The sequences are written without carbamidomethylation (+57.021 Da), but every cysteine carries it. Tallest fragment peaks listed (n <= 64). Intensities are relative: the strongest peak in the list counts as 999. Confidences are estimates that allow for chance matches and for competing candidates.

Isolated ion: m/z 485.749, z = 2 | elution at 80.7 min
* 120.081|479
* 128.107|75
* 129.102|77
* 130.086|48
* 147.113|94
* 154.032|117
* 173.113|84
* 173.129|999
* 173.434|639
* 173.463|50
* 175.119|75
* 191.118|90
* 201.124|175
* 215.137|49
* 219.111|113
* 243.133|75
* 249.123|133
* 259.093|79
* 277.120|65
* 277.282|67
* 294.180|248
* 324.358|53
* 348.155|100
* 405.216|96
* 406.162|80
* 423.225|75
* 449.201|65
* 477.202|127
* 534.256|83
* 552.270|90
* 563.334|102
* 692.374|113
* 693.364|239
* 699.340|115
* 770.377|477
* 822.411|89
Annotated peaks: y1 +K at 147.113; y2 +F at 294.180; y3 +E at 423.225; y4 +E at 552.270; y5 +F at 699.340; y6 +A at 770.377; b2 +TV at 201.124; y1-H2O at 129.102; y1-NH3 at 130.086; y3-H2O at 405.216; y4-H2O at 534.256; a2 at 173.129; internal-AF-CO at 191.118; internal-AF at 219.111; internal-FE-CO at 249.123; internal-EE at 259.093; internal-FE at 277.120; internal-AFE at 348.155; internal-FEE at 406.162; internal-AFEE at 477.202; imm(F) at 120.081
Candidates: {"TVAFEEFK": "almost certain, 99%"}
Molecular formula: C46H67N9O14; Calculated monoisotopic mass: 969.4807 Da; Matched intensity: 67%; Bonds covered: 6 of 7; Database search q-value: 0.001; Observed mass: 969.483 Da; Residues whose order the peaks leave open: T1-V2

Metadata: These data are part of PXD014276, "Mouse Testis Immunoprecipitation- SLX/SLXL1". The material is from Mus musculus. Conditions of this sample: material: testis lysate; treatment: SLX/SLXL1 antibody immunoprecipitation. Cleaved with trypsin. Which fragmentation method? HCD.